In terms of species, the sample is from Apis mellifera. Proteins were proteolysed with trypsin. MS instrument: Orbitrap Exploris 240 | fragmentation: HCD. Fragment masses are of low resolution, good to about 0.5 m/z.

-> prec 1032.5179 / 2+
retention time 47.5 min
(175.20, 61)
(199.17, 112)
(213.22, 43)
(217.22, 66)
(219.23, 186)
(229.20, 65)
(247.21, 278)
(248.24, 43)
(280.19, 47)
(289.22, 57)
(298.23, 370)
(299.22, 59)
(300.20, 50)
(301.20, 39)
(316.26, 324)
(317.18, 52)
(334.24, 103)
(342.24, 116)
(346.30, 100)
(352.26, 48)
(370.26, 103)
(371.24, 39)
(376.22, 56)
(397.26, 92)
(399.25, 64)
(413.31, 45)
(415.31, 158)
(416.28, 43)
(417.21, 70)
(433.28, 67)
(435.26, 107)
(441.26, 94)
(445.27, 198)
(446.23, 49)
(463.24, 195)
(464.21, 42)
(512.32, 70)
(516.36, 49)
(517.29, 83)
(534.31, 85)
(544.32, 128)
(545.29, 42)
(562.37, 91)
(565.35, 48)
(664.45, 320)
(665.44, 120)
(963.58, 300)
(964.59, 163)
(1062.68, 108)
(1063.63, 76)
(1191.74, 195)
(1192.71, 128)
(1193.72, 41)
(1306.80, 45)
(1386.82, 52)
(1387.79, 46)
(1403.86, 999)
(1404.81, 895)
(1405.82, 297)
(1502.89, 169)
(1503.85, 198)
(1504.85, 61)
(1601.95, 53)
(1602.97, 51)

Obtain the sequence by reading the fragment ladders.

At charge 2+, a precursor m/z of 1032.5179 gives a neutral mass of 2063.021 Da.

For the y series, read from the C-terminus and start from water plus a proton (19.018):
y1 175.20: +156.18 = R
y2 289.22: +114.02 = N
y4 565.35: +276.13 = a gap that fits E + F, or E + M(+15.99), or L/I + Y (order open)
y5 664.45: +99.10 = V
y(n) 963.58: +299.13 = a gap that fits L/I + W (order open)
y(n) 1062.68: +99.10 = V
y(n) 1191.74: +129.06 = E
y(n) 1306.80: +115.06 = D
y(n) 1403.86: +97.06 = P
y(n) 1502.89: +99.03 = V
y(n) 1601.95: +99.06 = V
From the last y ion up to MH+: 462.08 = an open gap

Stepping through the b ions from the N-terminus, beginning from a proton (1.007):
b2 217.22: +216.21 = a gap that fits C + L/I, or D + T, or E + S (order open)
b3 316.26: +99.04 = V
b4 463.24: +146.98 = F
b5 562.37: +99.13 = V

Putting the steps together: <216.21>VFVVPDEV<299.13>V<276.13>NR. This is not a full sequence.

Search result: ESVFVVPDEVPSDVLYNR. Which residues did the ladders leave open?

216.21: ES, 216.075 by calculation
299.13: PSD, 299.112 by calculation
276.13: LY, 276.147 by calculation
The whole peptide comes to 2063.021 Da, against 2063.021 measured.

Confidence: 0.99
Marked peaks:
y(1) 175.20
y(2) 289.22
y(4) 565.35
y(5) 664.45
y(8) 963.58
y(9) 1062.68
y(10) 1191.74
y(11) 1306.80
y(12) 1403.86
y(13) 1502.89
y(14) 1601.95
b(2) 217.22
b(3) 316.26
b(4) 463.24
b(5) 562.37
y(12)-NH3 1386.82
b(2)-H2O 199.17
b(3)-H2O 298.23
b(4)-H2O 445.27
b(5)-H2O 544.32
a(5) 534.31
y(3)-NH3 or a(4) 435.26
b(4)-H2O 13C 446.23
b(4) 13C 464.21
b(5)-H2O 13C 545.29
y(5) 13C 665.44
y(8) 13C 964.59
y(9) 13C 1063.63
y(10) 13C 1192.71
y(12)-NH3 13C 1387.79
y(12) 13C 1404.81
y(13) 13C 1503.85
y(14) 13C 1602.97